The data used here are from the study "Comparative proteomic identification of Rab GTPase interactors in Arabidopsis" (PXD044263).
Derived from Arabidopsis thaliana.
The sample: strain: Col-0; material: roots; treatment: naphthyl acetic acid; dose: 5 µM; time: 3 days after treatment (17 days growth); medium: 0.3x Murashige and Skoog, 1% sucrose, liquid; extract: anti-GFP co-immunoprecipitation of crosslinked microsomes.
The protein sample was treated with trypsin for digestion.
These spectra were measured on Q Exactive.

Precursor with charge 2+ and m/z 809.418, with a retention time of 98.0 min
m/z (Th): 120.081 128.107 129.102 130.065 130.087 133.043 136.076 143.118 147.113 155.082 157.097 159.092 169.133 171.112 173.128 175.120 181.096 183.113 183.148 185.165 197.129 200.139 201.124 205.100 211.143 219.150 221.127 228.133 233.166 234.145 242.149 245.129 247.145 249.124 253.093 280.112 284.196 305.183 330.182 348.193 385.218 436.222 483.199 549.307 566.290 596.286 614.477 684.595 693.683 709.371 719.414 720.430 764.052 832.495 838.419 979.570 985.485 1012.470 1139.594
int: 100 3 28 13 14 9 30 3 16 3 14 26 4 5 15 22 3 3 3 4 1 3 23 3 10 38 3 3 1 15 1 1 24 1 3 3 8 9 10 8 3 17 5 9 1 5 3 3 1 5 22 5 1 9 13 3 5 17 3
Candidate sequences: {"VFTMC(+57.02)FLGLLMASK": "90%"}
Modified residues: carbamidomethylation on C5; Chemical formula: C74H120N16O18S3; Theoretical neutral mass: 1616.8129 Da; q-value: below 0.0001; Observed mass: 1616.821 Da
Identified fragments: 120.081 imm F | 129.102 y1-H2O | 130.087 y1-NH3 | 133.043 imm C(cam) | 143.118 int LG-CO | 147.113 y1 | 171.112 int LG | 219.150 a2 | 221.127 int FT-CO | 234.145 y2 | 247.145 b2 | 249.124 int FT | 284.196 int LGL | 305.183 y3 | 330.182 b3-H2O | 348.193 b3 | 436.222 y4 | 549.307 y5 | 719.414 y7 | 832.495 y8 | 979.570 y9 | 1139.594 y10